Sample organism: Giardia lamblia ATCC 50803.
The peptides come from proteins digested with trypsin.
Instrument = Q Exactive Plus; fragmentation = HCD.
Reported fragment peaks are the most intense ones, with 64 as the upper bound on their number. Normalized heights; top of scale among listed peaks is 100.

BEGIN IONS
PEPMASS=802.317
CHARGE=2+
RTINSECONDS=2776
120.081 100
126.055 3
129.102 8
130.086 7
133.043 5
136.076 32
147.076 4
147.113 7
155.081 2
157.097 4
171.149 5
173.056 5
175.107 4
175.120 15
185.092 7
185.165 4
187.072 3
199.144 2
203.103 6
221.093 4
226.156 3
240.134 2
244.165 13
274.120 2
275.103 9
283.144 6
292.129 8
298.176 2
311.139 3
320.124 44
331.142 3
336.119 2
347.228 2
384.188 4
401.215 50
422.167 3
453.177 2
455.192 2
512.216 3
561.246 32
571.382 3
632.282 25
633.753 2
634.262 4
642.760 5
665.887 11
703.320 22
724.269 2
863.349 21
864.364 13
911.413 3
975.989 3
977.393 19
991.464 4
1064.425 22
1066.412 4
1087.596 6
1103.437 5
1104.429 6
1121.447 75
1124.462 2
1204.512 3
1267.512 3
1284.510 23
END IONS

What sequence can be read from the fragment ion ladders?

Precursor neutral mass is 1602.619 Da (m/z 802.317, charge state 2+).

The y ions, taken from the C-terminus, build up from water plus a proton (19.018):
y1 175.120: +156.102 = R
y3 401.215: +226.095 = a gap consistent with E + P
y4 561.246: +160.031 = C(+57.02)
y5 632.282: +71.036 = A
y6 703.320: +71.038 = A
y7 863.349: +160.029 = C(+57.02)
y8 977.393: +114.044 = N
y9 1064.425: +87.032 = S
y10 1121.447: +57.022 = G
y11 1284.510: +163.063 = Y
Intact peptide (MH+) less the final y ion: 319.12 = a stretch that the mass alone does not identify

The b-ion series, read from the N-terminus, with a start of 1.007 (one proton):
b2 173.056: +172.049 = a gap consistent with D + G
b3 320.124: +147.068 = F

Sequence with mass gaps: {172.049}FYGSNC(cam)AAC(cam){226.095}R.

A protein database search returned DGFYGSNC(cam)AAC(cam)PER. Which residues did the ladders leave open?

The gap of 172.049 is DG, calculated 172.048.
The gap of 226.095 is PE, calculated 226.095.
Its calculated mass is 1602.619 Da, and the precursor gives 1602.619.

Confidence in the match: secure, 99%
Peak annotations:
120.081 immonium F
1121.447 y10
401.215 y3
320.124 b3
561.246 y4
136.076 immonium Y
632.282 y5
1284.510 y11
703.320 y6
1064.425 y9
863.349 y7
977.393 y8
175.120 y1
292.129 a3
1104.429 y10-NH3
283.144 FY-CO internal
1103.437 y10-H2O
642.760 y11 2+
173.056 b2
133.043 immonium C(cam)
221.093 YG internal
384.188 y3-NH3
311.139 FY internal
422.167 YGSN internal
633.753 y11-H2O 2+
455.192 FYGS internal